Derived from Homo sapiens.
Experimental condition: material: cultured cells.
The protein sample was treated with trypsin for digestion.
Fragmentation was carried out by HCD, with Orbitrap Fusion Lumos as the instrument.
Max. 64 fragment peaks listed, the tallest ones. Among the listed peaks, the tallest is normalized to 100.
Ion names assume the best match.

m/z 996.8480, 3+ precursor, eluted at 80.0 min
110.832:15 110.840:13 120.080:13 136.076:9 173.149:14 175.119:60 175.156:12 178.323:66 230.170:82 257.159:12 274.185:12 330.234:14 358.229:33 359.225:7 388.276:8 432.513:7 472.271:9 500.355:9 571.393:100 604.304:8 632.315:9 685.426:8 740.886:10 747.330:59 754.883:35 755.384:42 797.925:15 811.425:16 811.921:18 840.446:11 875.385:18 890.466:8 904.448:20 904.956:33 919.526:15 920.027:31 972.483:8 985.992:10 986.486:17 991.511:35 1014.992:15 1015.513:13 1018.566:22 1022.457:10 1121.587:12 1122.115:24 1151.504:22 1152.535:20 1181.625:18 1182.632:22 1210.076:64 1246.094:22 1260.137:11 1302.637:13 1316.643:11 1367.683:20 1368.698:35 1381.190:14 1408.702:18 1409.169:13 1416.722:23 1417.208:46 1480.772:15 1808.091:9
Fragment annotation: y1 (175.119) | y2 (274.185) | y4 (500.355) | y5 (571.393) | y9 (1018.566) | y10 (1181.625) | y12 (1367.683) | y13 (1480.772) | y13^2 (740.886) | y14^2 (919.526) | b1 (358.229) | b2 (472.271) | b4 (747.330) | b5 (875.385) | b6 (1022.457) | b7 (1151.504) | b8^2 (754.883) | b9^2 (811.425) | b11^2 (904.448) | b12^2 (985.992) | y2-17 (257.159) | a1 (330.234) | a3 (604.304) | Imm-F (120.080) | Imm-Y (136.076) | intact tag (230.170) | b8^2+i (755.384) | b9^2+i (811.921) | b11^2+i (904.956) | y14^2+i (920.027) | b12^2+i (986.486) | y10+i (1182.632)
Hits:
#1 (+229.16)-QNC(+57.02)DQFEK(+229.16)LGEYGFQN(+0.98)ALIVR	0.75
#2 (+229.16)-QNC(+57.02)DQFEK(+229.16)LGEYGFQ(+0.98)NALIVR	0.25
Too few site-determining ions to place the modification firmly.
Protein match: Albumin (ALB, P02769) | Position in protein: 413-433 | Protein's organism: Bos taurus